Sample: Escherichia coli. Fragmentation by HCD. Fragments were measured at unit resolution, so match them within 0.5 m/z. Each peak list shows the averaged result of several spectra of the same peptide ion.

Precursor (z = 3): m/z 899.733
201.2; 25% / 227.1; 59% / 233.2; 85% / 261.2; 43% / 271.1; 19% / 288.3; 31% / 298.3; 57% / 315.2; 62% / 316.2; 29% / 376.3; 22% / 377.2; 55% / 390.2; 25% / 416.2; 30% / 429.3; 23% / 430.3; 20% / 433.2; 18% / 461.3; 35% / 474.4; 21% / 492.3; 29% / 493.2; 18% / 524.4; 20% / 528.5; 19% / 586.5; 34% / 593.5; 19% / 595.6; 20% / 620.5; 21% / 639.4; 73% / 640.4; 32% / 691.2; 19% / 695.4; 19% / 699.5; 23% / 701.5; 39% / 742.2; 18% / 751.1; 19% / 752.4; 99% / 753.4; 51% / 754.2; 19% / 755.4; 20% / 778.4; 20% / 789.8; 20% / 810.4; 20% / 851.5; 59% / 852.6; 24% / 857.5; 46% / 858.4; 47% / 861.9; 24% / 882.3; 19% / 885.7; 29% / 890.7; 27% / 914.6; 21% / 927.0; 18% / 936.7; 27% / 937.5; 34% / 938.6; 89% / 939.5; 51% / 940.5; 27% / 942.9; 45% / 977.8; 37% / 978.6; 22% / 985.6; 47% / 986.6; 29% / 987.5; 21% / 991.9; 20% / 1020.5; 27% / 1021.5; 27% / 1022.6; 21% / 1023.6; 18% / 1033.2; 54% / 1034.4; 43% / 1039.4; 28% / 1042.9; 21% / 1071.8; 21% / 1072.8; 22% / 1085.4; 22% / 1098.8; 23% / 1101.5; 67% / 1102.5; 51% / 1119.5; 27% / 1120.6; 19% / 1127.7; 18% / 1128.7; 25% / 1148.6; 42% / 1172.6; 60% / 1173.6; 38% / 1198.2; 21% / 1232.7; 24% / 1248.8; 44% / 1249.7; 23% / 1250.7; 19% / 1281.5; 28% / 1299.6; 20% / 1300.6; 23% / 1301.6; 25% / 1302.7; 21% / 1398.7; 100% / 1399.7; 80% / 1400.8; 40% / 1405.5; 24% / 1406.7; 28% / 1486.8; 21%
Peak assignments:
| m/z | ion |
|---|---|
| 377.2 | y3 +MAR |
| 492.3 | y4 +D |
| 639.4 | y5 +F |
| 752.4 | y6 +L |
| 851.5 | y7 +V |
| 1101.5 | y9 +YS |
| 1172.6 | y10 +A |
| 1301.6 | y11 +E |
| 1398.7 | y12 +P |
| 1119.5 | y19++ |
| 261.2 | b2 +FI |
| 390.2 | b3 +E |
| 461.3 | b4 +A |
| 937.5 | b8 |
| 1299.6 | b11 +FNT |
| 1281.5 | b11-H2O |
| 233.2 | a2 |
| 433.2 | a4 |
| 938.6 | y8 or y16++ |
| 640.4 | y5 13C |
| 753.4 | y6 13C |
| 852.6 | y7 13C |
| 1102.5 | y9 13C |
| 1173.6 | y10 13C |
| 1302.7 | y11 13C |
| 1399.7 | y12 13C |
Putative peptide: FIEAMDDDFNTPEAYSVLFDMAR
Estimated confidence: 75%
Also possible: FIEAMN(deam)DDFNTPEAYSVLFDMAR (10%); something unlisted (15%)